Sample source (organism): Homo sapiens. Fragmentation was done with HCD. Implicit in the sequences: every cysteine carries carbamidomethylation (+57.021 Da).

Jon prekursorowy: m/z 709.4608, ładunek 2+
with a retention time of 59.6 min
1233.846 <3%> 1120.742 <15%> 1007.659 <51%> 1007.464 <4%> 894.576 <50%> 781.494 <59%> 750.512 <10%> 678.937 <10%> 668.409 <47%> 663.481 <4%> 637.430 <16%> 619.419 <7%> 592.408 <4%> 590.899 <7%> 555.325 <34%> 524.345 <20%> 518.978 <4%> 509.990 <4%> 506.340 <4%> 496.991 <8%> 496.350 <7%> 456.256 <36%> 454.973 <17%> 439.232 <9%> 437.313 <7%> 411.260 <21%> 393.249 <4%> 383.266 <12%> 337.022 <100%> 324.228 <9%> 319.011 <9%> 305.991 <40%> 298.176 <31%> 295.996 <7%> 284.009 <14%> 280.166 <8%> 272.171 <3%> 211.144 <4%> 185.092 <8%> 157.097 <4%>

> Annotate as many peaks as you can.
272.17 y2, 456.26 y4, 555.33 y5, 668.41 y6, 781.49 y7, 894.58 y8, 1007.66 y9, 1120.74 y10, 185.09 b2, 298.18 b3, 411.26 b4, 524.35 b5, 637.43 b6, 750.51 b7, 439.23 y4-NH3, 280.17 b3-H2O, 393.25 b4-H2O, 619.42 b6-H2O, 157.10 a2, 383.27 a4, 496.35 a5, 211.14 int. PL, 324.23 int. PLL, 437.31 int. PLLL, 663.48 int. PLLLLL

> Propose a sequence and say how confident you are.
#1 SPLLLLLLVPSPR	confident, 99%